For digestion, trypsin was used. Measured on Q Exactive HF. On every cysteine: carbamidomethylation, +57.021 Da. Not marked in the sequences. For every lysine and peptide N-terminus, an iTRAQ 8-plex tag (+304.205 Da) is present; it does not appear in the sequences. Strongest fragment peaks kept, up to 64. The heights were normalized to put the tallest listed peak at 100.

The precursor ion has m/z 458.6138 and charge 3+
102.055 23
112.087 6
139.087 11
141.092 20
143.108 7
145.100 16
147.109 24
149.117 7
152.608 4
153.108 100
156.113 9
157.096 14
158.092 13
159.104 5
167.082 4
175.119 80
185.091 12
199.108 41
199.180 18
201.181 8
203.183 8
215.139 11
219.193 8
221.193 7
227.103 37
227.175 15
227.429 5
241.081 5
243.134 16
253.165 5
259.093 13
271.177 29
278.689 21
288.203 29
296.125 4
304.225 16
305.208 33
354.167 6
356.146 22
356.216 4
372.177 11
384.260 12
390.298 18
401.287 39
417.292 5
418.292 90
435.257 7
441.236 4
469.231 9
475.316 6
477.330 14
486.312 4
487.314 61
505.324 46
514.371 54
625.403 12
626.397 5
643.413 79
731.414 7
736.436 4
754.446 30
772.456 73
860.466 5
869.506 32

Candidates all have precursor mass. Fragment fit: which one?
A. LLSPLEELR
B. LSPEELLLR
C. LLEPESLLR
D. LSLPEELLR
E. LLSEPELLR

B, sequence LSPEELLLR. The counts of b and y ions that match are 3 for A, 11 for B, 4 for C, 7 for D and 4 for E.

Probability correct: 99%
Annotation: 418.292 (b1+); 175.119 (y1+); 643.413 (y5+); 772.456 (y6+); 487.314 (b2-H2O+); 514.371 (y4+); 505.324 (b2+); 199.108 (int(PE-CO)); 401.287 (y3+); 227.103 (int(PE)); 869.506 (y7+); 754.446 (y6-H2O+); 271.177 (y2-NH3+); 288.203 (y2+); 102.055 (Imm-E); 356.146 (int(PEE)); 199.180 (int(LL-CO)); 390.298 (a1+); 243.134 (int(EL)); 227.175 (int(LL)); 157.096 (int(SP-CO)); 477.330 (a2+); 158.092 (y1-NH3+); 259.093 (int(EE)); 625.403 (y5-H2O+); 185.091 (int(SP)); 384.260 (y3-NH3+); 215.139 (int(EL-CO)); 372.177 (int(EEL)); 469.231 (int(PEEL)); 435.257 (y7++); 354.167 (int(EEL-H2O)); 112.087 (Imm-R-NH3); 241.081 (int(EE-H2O)); 860.466 (b5+); 356.216 (int(ELL)); 167.082 (int(SP-H2O))